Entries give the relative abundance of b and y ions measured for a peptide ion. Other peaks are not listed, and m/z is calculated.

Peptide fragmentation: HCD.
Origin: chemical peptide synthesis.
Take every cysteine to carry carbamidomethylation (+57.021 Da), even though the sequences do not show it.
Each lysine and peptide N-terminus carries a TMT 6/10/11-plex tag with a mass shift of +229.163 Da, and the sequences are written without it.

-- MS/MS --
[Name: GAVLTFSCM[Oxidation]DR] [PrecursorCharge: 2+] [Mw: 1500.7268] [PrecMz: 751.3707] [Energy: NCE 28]
M/Z	Relative	ion
175.119	100	y1
287.192	13	b1
290.146	6	y2
358.229	39	b2
457.297	58	b3
570.381	45	b4
671.429	34	b5
818.497	26	b6
831.312	10	y6
905.529	16	b7
932.360	21	y7
1045.444	18	y8
1065.560	11	b8
1144.513	6	y9
1327.622	16	b10

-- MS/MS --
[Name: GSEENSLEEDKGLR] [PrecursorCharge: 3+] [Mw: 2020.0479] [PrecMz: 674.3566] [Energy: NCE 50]
M/Z	Relative	ion
173.116	1	y3^2
175.119	100	y1
287.192	30	b1
288.203	9	y2
345.224	20	y3
351.745	21	y4^2
374.224	41	b2
409.258	3	y5^2
473.780	2	y6^2
503.266	86	b3
632.309	79	b4
702.482	22	y4
746.352	61	b5
817.509	4	y5
833.384	30	b6
946.468	5	b7
1188.679	2	y8
1204.553	1	b9
1275.711	2	y9
1319.580	3	b10
1389.754	1	y10

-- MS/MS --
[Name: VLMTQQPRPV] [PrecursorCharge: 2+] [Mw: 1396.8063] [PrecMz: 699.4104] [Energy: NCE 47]
M/Z	Relative	ion
215.139	100	y2
329.239	88	b1
371.240	5	y3
442.323	74	b2
468.293	24	y4
573.363	45	b3
596.352	3	y5
674.411	19	b4
724.410	4	y6
802.469	9	b5
825.458	4	y7
930.528	3	b6
956.498	4	y8
1027.581	2	b7
1069.582	6	y9

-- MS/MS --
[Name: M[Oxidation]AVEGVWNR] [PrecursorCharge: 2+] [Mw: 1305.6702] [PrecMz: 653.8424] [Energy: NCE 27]
M/Z	Relative	ion
175.119	57	y1
289.162	10	y2
377.206	30	b1
448.243	14	b2
475.241	10	y3
547.311	22	b3
631.331	100	y5
676.354	42	b4
733.375	9	b5
760.374	15	y6
832.444	42	b6
859.442	17	y7
930.479	38	y8
1018.523	10	b7
1132.566	8	b8

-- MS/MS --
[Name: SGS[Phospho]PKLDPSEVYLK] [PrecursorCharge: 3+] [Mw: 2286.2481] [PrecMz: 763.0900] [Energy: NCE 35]
M/Z	Relative	ion
317.202	11	b1
374.224	11	b2
376.276	64	y1
489.360	32	y2
498.270	11	b5^2
532.813	2	y7^2
541.222	5	b3
554.812	12	b6^2
612.326	96	b7^2
652.423	34	y3
751.492	16	y4
768.889	5	b10^2
818.423	4	b11^2
874.024	46	y11^2
880.534	6	y5
967.566	10	y6
1064.619	100	y7
1179.646	6	y8
1292.730	4	y9

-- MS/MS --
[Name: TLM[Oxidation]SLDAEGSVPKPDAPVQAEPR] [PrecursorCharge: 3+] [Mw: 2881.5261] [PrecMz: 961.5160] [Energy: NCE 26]
M/Z	Relative	ion
175.119	80	y1
272.172	47	y2
331.218	7	b1
444.302	7	b2
472.251	7	y4
767.433	100	y12^2
791.453	7	b5
867.468	60	y8
888.994	27	y15^2
902.500	40	b13^2
906.480	20	b6
953.515	7	y16^2
977.518	7	b7
989.034	33	y17^2
1008.540	67	b15^2
1079.548	20	y10
1106.560	7	b8
1250.614	7	b10
1306.188	27	b21^2
1349.682	20	b11
1533.859	20	y12

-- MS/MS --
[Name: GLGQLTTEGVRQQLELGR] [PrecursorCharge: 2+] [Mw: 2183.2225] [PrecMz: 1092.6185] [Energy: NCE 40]
M/Z	Relative	ion
175.119	100	y1
232.140	13	y2
287.192	57	b1
345.224	51	y3
400.276	36	b2
457.297	32	b3
578.333	21	y10^2
585.356	73	b4
587.351	12	y5
698.440	26	b5
715.410	14	y6
799.488	27	b6
843.468	10	y7
855.989	10	b14^2
900.535	16	b7
920.510	18	b15^2
977.052	12	b16^2
999.569	20	y8
1005.563	12	b17^2
1029.578	37	b8
1086.599	25	b9
1155.659	13	y10
1185.668	15	b10

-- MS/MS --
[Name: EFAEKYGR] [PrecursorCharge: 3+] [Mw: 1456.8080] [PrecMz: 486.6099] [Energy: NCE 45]
M/Z	Relative	ion
175.119	100	y1
232.140	25	y2
359.213	96	b1
376.734	14	y4^2
395.204	28	y3
441.256	4	y5^2
476.774	4	y6^2
506.281	82	b2
532.313	25	b5^2
550.309	17	y7^2
577.318	65	b3
706.361	54	b4
881.504	8	y5
952.541	5	y6
1099.610	7	y7

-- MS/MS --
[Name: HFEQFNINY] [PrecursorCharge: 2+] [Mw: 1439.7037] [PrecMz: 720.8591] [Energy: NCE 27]
M/Z	Relative	ion
182.081	3	y1
296.124	19	y2
367.229	7	b1
386.203	33	b4^2
409.208	3	y3
459.737	25	b5^2
514.298	9	b2
516.759	100	b6^2
573.301	30	b7^2
643.340	22	b3
771.399	38	b4
918.467	23	b5
1032.510	45	b6
1145.594	21	b7
1259.637	2	b8

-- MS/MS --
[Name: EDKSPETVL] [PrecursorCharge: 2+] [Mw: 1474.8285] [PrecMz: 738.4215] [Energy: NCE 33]
M/Z	Relative	ion
231.170	4	y2
359.213	9	b1
459.768	18	b4^2
474.240	28	b2
508.295	2	b5^2
558.313	5	y5
559.319	4	y8^2
572.816	66	b6^2
623.340	98	b7^2
645.345	1	y6
672.874	100	b8^2
831.498	2	b3
918.530	5	b4
1002.603	10	y7
1117.630	4	y8
1144.625	2	b6
1245.673	1	b7

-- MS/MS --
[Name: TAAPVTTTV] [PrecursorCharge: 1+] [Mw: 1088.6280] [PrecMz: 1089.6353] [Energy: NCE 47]
M/Z	Relative	ion
219.134	4	y2
331.218	100	b1
402.255	80	b2
473.292	30	b3
570.345	2	b4
669.413	1	b5